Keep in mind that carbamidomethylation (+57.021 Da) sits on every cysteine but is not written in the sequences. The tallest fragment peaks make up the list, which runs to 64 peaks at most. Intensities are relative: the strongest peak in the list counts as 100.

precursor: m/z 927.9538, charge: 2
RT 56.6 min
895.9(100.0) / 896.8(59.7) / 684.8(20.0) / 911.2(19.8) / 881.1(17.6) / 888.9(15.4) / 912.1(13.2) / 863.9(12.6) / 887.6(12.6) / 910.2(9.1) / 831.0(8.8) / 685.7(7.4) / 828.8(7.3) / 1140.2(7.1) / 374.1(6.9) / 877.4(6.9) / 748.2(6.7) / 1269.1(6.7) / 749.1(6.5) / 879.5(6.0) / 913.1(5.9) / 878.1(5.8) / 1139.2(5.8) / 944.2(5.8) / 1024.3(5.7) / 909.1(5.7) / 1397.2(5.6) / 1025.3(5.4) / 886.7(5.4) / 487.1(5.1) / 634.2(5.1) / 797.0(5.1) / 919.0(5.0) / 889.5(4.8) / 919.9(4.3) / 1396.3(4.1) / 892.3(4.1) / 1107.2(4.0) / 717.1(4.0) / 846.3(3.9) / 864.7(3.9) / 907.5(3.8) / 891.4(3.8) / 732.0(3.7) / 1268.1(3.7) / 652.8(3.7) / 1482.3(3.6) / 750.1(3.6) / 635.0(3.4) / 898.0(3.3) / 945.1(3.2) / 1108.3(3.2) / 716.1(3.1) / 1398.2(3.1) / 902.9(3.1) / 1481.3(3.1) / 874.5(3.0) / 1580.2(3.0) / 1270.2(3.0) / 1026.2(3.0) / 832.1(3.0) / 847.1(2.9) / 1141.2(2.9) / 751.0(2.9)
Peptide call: TPLM(+15.99)QEDIYNM(+15.99)LVQK (confidence 0.99)
Mods: oxidation on M4 and oxidation on M11
Elemental formula: C80H131N19O27S2
Monoisotopic mass: 1853.8903 Da
Mass error: +1.5 ppm
Order not fixed by the main ion series: L3-E6, V13-K15
Marked peaks: y3 +VQK (374.1) | y4 +L (487.1) | y5 +M(+15.99) (634.2) | y6 +N (748.2) | y7 +Y (911.2) | y8 +I (1024.3) | y13++ (828.8) | y14++ +P (877.4) | b6 (716.1) | b7 +D (831.0) | b8 +I (944.2) | b9 +Y (1107.2) | b7 M+1 (832.1) | y7 M+1 (912.1) | b8 M+1 (945.1) | b9 M+1 (1108.3)

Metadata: Digestion: trypsin. The fragments were produced by CID. Fragment tolerance: 0.5 m/z.